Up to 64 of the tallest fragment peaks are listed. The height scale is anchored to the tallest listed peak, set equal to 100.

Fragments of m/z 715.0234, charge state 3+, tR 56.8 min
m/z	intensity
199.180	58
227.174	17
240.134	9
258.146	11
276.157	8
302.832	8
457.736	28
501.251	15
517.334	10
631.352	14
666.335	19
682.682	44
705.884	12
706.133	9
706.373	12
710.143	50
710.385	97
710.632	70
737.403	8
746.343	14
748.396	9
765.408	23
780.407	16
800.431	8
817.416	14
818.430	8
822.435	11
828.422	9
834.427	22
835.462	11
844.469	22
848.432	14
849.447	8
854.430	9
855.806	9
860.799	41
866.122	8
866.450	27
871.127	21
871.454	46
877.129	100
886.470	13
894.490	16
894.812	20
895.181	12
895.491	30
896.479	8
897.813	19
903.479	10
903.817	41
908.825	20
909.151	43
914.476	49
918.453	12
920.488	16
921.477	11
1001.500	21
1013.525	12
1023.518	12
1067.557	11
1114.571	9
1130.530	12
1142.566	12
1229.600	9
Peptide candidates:
- SRGFAFVTFESPADAKDAAR (90%)
Modified residues: none
Molecular formula: C95H143N27O30
Monoisotopic mass: 2142.0494 Da
Precursor mass error: -0.5 ppm
Share of listed intensity explained: 20%
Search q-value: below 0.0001
Neutral mass: 2142.048 Da
Peak annotations: {"457.74": "y9(2+)", "501.25": "y10(2+)", "631.35": "y6", "666.34": "b6", "765.41": "b7", "817.42": "y8", "848.43": "y16(2+)", "866.45": "b8", "914.48": "y9", "1001.50": "y10", "1013.53": "b9", "1114.57": "a10", "1130.53": "y11", "1142.57": "b10", "1229.60": "b11"}

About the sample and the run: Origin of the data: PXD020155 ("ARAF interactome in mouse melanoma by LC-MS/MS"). The sample was sourced from Mus musculus. Experimental condition: strain: NRAS-mutated mouse melanoma cells; material: cultured melanoma cells; medium: HAM F-12 with 10% fetal bovine serum; extract: anti-ARAF immunoprecipitation, on-bead tryptic digest. Cleavage enzyme: trypsin. The instrument in this experiment was Q Exactive HF-X; ions were fragmented by HCD.